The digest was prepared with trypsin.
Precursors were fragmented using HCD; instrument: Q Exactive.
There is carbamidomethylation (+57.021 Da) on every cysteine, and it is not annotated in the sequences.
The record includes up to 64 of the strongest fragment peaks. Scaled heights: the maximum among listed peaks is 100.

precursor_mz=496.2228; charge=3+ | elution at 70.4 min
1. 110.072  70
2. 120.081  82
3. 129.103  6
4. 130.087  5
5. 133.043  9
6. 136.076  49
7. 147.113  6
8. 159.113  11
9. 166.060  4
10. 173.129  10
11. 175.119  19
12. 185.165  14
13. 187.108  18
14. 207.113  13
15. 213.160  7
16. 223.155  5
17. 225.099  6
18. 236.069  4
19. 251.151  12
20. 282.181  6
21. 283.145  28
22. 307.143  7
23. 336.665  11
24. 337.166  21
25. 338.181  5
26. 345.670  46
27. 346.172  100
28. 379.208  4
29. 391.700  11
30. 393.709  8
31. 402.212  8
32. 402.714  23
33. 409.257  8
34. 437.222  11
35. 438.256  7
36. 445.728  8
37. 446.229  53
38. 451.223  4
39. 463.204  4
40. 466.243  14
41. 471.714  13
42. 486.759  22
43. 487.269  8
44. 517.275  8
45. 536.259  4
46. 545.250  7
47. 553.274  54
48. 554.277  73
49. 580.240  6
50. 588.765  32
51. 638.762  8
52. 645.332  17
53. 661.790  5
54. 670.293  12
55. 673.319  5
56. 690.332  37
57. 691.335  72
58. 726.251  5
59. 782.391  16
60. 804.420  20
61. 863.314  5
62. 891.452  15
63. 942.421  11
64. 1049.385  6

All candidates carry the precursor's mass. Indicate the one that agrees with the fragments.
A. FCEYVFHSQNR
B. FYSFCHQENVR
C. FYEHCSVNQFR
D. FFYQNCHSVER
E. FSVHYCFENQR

B fits best.

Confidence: 99%
Peak annotations: 120.08 [imm F]; 110.07 [imm H]; 136.08 [imm Y]; 588.77 [y(9)++]; 283.15 [a(2)]; 175.12 [y(1)]; 645.33 [y(5)]; 782.39 [y(6)]; 471.71 [y(7)++]; 670.29 [y(10)++]; 942.42 [y(7)]; 391.70 [y(6)++]; 133.04 [imm C(cam)]; 517.28 [y(4)]; 463.20 [y(7)-NH3++]